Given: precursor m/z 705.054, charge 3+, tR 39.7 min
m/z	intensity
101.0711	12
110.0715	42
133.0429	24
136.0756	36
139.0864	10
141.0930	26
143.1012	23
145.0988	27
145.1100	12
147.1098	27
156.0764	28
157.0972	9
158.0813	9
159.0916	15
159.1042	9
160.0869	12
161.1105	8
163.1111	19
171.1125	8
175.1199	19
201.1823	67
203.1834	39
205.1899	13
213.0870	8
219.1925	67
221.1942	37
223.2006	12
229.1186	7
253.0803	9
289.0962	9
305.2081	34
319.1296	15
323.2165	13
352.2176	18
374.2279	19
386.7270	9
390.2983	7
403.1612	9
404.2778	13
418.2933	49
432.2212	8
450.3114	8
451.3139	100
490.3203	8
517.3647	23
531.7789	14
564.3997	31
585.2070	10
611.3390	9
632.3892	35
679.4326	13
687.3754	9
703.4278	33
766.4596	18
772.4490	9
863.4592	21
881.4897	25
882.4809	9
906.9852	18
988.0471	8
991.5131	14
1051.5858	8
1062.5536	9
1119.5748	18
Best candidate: [iTRAQ8plex]-IVDAC[Carbamidomethyl]QAGLDSDIK[iTRAQ8plex], very strong
Modified residues: an iTRAQ 8-plex tag on the N-terminus, carbamidomethylation on C5 and an iTRAQ 8-plex tag on K14
Elemental formula: C76[13C]14H153N23[15N]2O30S
Bonds covered: 13 of 13
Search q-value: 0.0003
Protein match: HEAT repeat-containing protein 1 (C7M84_010007, A0A3R7P072)
Protein's organism: Penaeus vannamei
Measured neutral mass: 2112.140 Da
Explained peaks:
101.0711: imm Q
133.0429: imm C(cam)
390.2983: a1
418.2933: b1
451.3139: y1
517.3647: b2
564.3997: y2
632.3892: b3
679.4326: y3
703.4278: b4
766.4596: y4
863.4592: b5
881.4897: y5
991.5131: b6
1051.5858: y7
1062.5536: b7
1119.5748: b8

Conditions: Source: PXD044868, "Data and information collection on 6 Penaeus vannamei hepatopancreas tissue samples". The sample was prepared from Penaeus vannamei. Sample conditions: material: hepatopancreas; treatment: white spot syndrome virus infection; time: 12 h post infection. enzyme=trypsin. Instrument = Q Exactive HF.